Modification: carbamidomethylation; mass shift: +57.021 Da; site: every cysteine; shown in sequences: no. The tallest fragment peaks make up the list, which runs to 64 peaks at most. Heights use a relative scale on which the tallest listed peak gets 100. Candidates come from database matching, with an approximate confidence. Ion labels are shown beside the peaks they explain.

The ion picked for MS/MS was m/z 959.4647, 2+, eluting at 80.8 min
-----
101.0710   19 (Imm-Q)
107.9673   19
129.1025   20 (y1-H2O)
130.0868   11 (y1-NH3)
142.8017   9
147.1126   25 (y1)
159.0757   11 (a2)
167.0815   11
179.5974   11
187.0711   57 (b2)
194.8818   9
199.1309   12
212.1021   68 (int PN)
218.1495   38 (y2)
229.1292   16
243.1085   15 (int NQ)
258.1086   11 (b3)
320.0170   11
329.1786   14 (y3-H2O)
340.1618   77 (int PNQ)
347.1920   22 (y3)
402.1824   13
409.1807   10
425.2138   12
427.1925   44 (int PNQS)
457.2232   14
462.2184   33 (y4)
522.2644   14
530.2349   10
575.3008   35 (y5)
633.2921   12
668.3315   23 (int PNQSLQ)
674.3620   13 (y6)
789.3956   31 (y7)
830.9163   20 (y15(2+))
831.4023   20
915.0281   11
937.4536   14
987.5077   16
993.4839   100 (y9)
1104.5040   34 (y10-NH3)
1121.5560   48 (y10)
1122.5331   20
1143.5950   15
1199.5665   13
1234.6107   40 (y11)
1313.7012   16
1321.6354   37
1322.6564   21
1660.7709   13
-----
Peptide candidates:
1. DAAPNQSLQGFDVIDEAK - near certain, 99%
Precursor error: +1.7 ppm
Backbone bonds with an ion: 12 of 17
Source protein: Peroxidase (LOC112295827, A0A2K1IYM6)
Position in protein: 94-111
Organism: Physcomitrium patens
Measured neutral mass: 1916.915 Da

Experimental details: Organisms in this study: Physcomitrium patens and Arabidopsis thaliana. The protease here was trypsin. The measurements were made on Q Exactive.